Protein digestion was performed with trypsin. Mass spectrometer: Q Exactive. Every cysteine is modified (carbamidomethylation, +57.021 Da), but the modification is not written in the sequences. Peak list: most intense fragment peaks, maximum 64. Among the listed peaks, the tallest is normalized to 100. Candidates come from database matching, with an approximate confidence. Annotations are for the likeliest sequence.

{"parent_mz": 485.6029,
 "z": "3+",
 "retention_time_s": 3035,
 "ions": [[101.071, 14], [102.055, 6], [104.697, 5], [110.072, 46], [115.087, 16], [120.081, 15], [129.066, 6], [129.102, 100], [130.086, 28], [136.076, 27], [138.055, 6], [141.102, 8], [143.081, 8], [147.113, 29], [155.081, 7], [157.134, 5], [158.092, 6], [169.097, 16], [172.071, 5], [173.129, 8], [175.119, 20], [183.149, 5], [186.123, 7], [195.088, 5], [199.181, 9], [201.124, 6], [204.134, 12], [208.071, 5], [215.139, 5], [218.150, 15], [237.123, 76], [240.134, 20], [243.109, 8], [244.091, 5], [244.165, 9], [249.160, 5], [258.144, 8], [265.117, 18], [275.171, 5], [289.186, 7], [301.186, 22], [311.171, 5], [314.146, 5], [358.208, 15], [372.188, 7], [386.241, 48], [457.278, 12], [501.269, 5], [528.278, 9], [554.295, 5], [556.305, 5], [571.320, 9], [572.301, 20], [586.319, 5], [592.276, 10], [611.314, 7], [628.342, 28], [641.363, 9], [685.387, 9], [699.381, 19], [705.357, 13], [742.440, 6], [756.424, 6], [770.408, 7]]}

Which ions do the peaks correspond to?
y1 +K 147.11
y2 +A 218.15
y3 +A 289.19
y5 +AP 457.28
y6 +N 571.32
y7 +G 628.34
y8 +A 699.38
y9 +A 770.41
b2 +VT 201.12
b4 +KG 386.24
b5 +D 501.27
b6 +A 572.30
b7 +L 685.39
b8 +A 756.42
y1-H2O 129.10
y1-NH3 130.09
y7-NH3 611.31
b6-H2O 554.30
a2 173.13
internal-APA 240.13
internal-AGN 243.11
internal-GDA 244.09
internal-APAA 311.17
internal-AAGN 314.15
internal-KGDA 372.19

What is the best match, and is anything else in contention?
1. VTKGDALAAGNAPAAK (confidence 0.99)

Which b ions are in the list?
b2, b4, b5, b6, b7 and b8.